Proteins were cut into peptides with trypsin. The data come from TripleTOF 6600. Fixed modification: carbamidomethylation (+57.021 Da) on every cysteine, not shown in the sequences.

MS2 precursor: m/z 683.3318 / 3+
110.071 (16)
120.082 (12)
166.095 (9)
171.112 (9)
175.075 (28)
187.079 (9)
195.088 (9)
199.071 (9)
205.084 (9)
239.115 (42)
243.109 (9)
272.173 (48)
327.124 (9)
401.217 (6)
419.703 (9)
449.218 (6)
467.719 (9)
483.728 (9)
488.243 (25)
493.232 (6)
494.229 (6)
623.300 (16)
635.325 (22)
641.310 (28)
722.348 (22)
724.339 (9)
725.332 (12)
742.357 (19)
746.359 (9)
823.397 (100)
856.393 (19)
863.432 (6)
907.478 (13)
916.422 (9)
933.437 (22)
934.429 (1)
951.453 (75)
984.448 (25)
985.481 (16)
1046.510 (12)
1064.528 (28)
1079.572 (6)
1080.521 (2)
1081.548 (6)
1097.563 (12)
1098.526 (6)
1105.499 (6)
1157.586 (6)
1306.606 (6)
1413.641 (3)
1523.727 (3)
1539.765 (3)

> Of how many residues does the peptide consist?
The peptide is 18 residues long.

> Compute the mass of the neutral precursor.
It is 2046.974 Da, since (m/z − 1.00728) × 3 gives that value.

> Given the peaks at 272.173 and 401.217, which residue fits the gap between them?
The spacing comes out at 129.044. That corresponds to glutamate (E), residue mass 129.043.

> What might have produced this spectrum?
HTPGTFTNQLQTSFSEPR (prob. 99%)

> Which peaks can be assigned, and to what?
immonium H = 110.071, immonium F = 120.082, b2 = 239.115, internal NQ = 243.109, y2 = 272.173, y3 = 401.217, b8-H2O++ = 419.703, y8-NH3++ = 467.719, b9-H2O++ = 483.728, y4 = 488.243, b5 = 494.229, b6-H2O = 623.300, y5 = 635.325, b6 = 641.310, y6 = 722.348, b7-H2O = 724.339, b7 = 742.357, y7 = 823.397, b8 = 856.393, y8-H2O = 933.437, y8-NH3 = 934.429, y8 = 951.453, b9 = 984.448, y9-H2O = 1046.510, y9 = 1064.528, b10-NH3 = 1080.521

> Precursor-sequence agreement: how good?
The expected m/z is 683.3326, making the error -1.1 ppm.

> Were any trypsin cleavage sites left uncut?
There are none.